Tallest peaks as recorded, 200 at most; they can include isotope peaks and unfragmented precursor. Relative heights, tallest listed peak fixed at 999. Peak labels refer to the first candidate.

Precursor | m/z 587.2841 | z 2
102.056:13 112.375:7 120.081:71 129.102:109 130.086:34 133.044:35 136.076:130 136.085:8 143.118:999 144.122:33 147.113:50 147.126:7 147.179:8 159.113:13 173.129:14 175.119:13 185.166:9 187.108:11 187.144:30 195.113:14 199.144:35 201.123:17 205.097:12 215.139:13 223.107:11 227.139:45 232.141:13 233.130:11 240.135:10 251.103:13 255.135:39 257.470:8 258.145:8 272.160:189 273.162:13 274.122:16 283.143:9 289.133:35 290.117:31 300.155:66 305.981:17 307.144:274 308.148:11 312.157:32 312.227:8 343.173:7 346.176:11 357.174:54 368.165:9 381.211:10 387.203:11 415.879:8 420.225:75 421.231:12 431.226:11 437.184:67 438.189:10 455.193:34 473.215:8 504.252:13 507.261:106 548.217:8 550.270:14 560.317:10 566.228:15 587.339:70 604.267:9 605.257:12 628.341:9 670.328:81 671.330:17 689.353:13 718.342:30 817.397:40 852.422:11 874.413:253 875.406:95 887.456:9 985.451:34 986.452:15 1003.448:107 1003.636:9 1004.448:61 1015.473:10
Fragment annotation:
Imm-E: 102.056
Imm-F: 120.081
y(1)-H2O: 129.102
y(1)-NH3: 130.086
Imm-C(cam): 133.044
Imm-Y: 136.076
a(1): 143.118
a(1) iso1: 144.122
y(1): 147.113
int SI-CO: 173.129
int SI: 201.123
int GF: 205.097
int YS-CO: 223.107
int YS: 251.103
a(2): 272.160
a(2) iso1: 273.162
int IC(cam): 274.122
y(2)-H2O: 289.133
y(2)-NH3: 290.117
b(2): 300.155
y(2): 307.144
y(2) iso1: 308.148
b(3): 357.174
y(3): 420.225
y(3) iso1: 421.231
int GFYS: 455.193
b(4): 504.252
y(4): 507.261
y(5): 670.328
y(5) iso1: 671.330
y(6): 817.397
y(7): 874.413
y(8)-H2O: 985.451
y(8)-H2O iso1: 986.452
y(8): 1003.448
y(8) iso1: 1004.448
Sequences that fit:
1. (cam)-IEGFYSIC(cam)K - 90%
PTMs: carbamidomethylation on the N-terminus and carbamidomethylation on C8 | Formula: C53H80N12O16S | Precursor mass error: +0.0 ppm | Intensity explained: 78% | Cleavages seen: 8 of 8 | Protein: endopeptidase La (CD630_05640, Q189A7) | Species: Clostridioides difficile | Stretches of unproven order: none

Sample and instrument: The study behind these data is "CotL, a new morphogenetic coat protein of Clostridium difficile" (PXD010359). Organism: Clostridioides difficile 630. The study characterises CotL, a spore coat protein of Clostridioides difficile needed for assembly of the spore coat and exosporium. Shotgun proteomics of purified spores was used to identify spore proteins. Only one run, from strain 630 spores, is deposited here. Sample conditions: strain: 630; material: spores; extract: total spore proteins, urea 8 M. The sample was digested using trypsin. Run on Q Exactive HF, fragmented with HCD.